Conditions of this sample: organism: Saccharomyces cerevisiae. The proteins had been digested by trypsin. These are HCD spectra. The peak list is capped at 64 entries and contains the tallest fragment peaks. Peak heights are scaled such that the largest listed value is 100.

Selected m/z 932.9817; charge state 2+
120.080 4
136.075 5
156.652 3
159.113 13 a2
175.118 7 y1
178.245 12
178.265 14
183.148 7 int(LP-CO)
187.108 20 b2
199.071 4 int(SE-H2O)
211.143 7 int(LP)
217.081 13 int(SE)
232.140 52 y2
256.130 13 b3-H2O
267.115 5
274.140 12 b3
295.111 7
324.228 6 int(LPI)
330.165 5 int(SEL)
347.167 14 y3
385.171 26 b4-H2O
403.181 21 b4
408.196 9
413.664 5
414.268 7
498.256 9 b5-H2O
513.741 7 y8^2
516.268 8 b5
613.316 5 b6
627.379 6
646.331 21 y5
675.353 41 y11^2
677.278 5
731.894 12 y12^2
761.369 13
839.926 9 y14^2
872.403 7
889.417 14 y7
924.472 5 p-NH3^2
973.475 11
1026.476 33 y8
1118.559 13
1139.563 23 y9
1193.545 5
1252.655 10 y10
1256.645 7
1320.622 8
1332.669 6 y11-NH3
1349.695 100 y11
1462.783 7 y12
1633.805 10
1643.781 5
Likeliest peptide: SVSELPILHQDWLN[Deamidated]GR, 0.99
PTMs: deamidation on N14 | Elemental formula: C83H129N23O26 | Calculated mass: 1863.9479 Da | Mass error: +0.5 ppm | Explained intensity: 76% | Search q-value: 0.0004